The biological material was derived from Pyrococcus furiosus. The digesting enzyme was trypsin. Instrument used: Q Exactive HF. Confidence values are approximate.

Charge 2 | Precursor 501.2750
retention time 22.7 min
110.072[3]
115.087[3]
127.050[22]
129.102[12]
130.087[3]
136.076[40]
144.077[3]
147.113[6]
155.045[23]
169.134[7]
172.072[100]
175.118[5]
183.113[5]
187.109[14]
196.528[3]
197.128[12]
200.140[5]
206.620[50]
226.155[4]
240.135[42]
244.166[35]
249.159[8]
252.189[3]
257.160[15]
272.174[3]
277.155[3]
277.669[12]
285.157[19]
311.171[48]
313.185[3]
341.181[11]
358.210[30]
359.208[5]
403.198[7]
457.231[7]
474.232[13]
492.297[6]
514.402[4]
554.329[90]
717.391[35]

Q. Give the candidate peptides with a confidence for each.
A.
1. GNIYPVNPK (0.99)

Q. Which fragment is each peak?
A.
m/z 172.072: b_2
m/z 554.329: y_5
m/z 311.171: internal PVN
m/z 136.076: Y immonium
m/z 717.391: y_6
m/z 244.166: y_2
m/z 358.210: y_3
m/z 155.045: b_2-NH3
m/z 285.157: b_3
m/z 257.160: a_3
m/z 474.232: internal YPVN
m/z 197.128: internal PV
m/z 129.102: y_1-H2O
m/z 277.669: y_5++
m/z 341.181: y_3-NH3
m/z 249.159: internal IY-CO
m/z 169.134: internal PV-CO
m/z 147.113: y_1
m/z 226.155: y_2-H2O
m/z 277.155: internal IY
m/z 144.077: a_2
m/z 130.087: y_1-NH3

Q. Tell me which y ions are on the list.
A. y1, y2, y3, y5 and y6.

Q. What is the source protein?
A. acetate--CoA ligase (ADP-forming) (PFDSM3638_09245, A0A5C0XXF6), residues 51 to 59.

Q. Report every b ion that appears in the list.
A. b2 and b3.

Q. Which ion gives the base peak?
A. The identity of the m/z 172.072 peak is b_2: the first 2 residues (GN), charge 1+.